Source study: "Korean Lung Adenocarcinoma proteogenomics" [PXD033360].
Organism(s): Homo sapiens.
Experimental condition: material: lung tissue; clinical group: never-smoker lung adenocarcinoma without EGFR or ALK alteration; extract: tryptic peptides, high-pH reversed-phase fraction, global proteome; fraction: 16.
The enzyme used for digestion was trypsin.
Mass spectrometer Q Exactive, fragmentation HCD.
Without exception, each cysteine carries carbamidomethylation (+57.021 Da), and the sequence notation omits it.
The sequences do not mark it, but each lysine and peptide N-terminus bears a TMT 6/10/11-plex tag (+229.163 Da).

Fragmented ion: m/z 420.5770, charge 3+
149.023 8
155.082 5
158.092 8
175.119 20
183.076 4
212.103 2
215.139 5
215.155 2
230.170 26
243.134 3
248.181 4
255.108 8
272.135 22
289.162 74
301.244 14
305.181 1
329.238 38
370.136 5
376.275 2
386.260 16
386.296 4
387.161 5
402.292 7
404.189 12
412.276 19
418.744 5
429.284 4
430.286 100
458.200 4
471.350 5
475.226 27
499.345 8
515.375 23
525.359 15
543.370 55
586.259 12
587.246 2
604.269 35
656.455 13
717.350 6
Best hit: VTILEADNR
Estimated probability: 0.99
PTMs: only the fixed ones
Formula: C51[13C]4H95N14[15N]O18
Precursor error: +0.6 ppm
Intensity explained: 87%
Bonds covered: 8 of 8
Protein: L-amino-acid oxidase (IL4I1, Q96RQ9)
Precursor neutral mass: 1258.709 Da
Fragment annotation: 158.092 (y1-NH3); 175.119 (y1); 215.139 (internal-TI); 230.170 (whole tag); 243.134 (internal-LE); 272.135 (y2-NH3); 289.162 (y2); 301.244 (a1); 329.238 (b1); 387.161 (y3-NH3); 402.292 (a2); 404.189 (y3); 412.276 (b2-H2O); 430.286 (b2); 458.200 (y4-NH3); 475.226 (y4); 515.375 (a3); 525.359 (b3-H2O); 543.370 (b3); 586.259 (y5-H2O); 587.246 (y5-NH3); 604.269 (y5); 656.455 (b4); 717.350 (y6)